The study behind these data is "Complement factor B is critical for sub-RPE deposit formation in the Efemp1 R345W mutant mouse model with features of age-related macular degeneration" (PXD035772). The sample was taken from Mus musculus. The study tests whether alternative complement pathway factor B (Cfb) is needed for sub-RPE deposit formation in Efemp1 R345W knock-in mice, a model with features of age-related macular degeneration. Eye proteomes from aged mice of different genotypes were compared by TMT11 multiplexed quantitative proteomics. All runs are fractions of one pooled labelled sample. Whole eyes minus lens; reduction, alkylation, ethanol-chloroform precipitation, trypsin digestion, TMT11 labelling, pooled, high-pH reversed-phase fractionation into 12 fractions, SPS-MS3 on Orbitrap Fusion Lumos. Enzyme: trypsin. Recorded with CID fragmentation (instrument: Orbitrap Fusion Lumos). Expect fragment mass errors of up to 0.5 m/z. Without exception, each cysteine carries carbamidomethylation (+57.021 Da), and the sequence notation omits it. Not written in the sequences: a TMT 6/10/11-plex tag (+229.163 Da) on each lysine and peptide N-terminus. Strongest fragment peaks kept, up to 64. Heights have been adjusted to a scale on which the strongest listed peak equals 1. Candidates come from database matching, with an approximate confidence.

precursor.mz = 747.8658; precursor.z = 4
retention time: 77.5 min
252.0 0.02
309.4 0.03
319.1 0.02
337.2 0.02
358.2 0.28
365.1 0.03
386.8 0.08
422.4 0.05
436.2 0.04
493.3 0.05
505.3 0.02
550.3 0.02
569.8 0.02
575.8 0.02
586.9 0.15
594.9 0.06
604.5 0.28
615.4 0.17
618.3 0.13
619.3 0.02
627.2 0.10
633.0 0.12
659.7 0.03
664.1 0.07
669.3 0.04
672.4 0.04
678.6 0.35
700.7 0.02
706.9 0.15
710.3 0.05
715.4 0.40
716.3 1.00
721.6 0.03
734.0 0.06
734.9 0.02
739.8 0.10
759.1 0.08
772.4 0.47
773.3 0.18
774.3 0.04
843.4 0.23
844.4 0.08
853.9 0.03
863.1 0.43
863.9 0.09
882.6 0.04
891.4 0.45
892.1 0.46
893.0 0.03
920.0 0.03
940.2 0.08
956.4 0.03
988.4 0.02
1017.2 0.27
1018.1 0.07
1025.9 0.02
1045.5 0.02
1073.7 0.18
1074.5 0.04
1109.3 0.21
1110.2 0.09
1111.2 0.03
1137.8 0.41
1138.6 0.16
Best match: QGPSGSSGERGPP[+15.9949]GPMGPPGLAGPP[+15.9949]GESGR
Estimated confidence: low
Runners-up: QGPSGSSGERGPPGPM[+15.9949]GPPGLAGPP[+15.9949]GESGR (very low)
The fragments leave the site open.
Observed mass: 2987.434 Da
Peak annotations (top candidate): y8 at 772.4 | b17²⁺ at 891.4 | b16²⁺ at 863.1 | b23²⁺ at 1137.8 | y7 at 715.4 | y13²⁺ at 604.5 | b1 at 358.2 | b20²⁺ at 1017.2 | y9 at 843.4 | b22²⁺ at 1109.3 | y8 isotope at 773.3 | b21²⁺ at 1073.7 | b11²⁺ at 615.4 | b10²⁺ at 586.9 | y6 at 618.3 | y14²⁺ at 633.0 | y8²⁺ at 386.8 | b18²⁺ at 940.2 | y9 isotope at 844.4 | y10 at 956.4 | b16-H2O²⁺ at 853.9 | y5 at 505.3 | y3 at 319.1 | y6 isotope at 619.3